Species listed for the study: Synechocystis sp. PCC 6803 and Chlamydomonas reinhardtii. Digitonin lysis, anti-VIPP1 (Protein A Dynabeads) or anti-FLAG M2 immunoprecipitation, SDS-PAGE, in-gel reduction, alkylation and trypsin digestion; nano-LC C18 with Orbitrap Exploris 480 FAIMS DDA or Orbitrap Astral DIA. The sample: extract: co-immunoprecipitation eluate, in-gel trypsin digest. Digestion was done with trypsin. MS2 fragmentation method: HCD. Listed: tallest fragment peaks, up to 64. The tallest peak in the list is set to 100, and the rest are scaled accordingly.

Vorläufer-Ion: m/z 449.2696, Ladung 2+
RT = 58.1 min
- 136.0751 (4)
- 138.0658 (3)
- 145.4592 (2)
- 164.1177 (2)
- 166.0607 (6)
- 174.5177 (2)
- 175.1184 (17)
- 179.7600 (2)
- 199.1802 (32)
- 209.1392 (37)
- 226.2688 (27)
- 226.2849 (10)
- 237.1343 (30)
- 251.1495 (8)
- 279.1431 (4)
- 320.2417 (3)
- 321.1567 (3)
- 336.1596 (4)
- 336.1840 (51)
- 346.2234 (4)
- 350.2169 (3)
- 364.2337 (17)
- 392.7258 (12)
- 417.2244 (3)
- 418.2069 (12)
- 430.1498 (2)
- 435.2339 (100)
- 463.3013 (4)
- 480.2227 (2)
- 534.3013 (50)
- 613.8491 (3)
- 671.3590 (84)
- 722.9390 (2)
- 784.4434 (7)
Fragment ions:
| m/z | ion |
|---|---|
| 175.12 | y1 |
| 435.23 | y3 |
| 534.30 | y4 |
| 671.36 | y5 |
| 336.18 | y5^2 |
| 784.44 | y6 |
| 392.73 | y6^2 |
| 364.23 | b3 |
| 463.30 | b4 |
| 321.16 | y2-17 |
| 417.22 | y3-18 |
| 418.21 | y3-17 |
| 346.22 | b3-18 |
| 199.18 | a2 |
| 209.14 | HV-28 internal |
| 237.13 | HV internal |
| 251.15 | IH internal |
| 350.22 | IHV internal |
| 136.08 | imm(Y) |
Proposed peptides:
1) IIHVPYR, probability 99%
Formula: C43H68N12O9 | Backbone bonds with an ion: 5 of 6 | Protein's organism: Chlamydomonas reinhardtii | Neutral mass: 896.525 Da | Specificity: one end was not made by the enzyme | Residues whose order the peaks leave open: P5-Y6